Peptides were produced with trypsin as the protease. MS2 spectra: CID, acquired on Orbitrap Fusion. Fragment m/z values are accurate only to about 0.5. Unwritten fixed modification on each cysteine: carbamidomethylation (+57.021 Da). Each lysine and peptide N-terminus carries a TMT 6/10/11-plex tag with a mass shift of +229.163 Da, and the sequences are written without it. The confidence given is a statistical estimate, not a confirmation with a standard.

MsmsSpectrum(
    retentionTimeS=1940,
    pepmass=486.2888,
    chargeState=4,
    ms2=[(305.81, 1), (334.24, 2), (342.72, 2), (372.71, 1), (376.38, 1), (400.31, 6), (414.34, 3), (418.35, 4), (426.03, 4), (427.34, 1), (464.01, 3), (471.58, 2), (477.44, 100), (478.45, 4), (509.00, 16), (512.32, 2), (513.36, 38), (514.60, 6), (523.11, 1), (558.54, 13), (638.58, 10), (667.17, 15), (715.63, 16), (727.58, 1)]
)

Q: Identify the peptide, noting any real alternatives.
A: GLLPGCVYHVQLK [99%]

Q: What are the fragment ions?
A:
b2+	400.31
b6++	414.34
y8+++	426.03
b7++	464.01
y10+++	477.44
y6++	509.00
b3+	513.36
y7++	558.54
y8++	638.58
y9++	667.17
y10++	715.63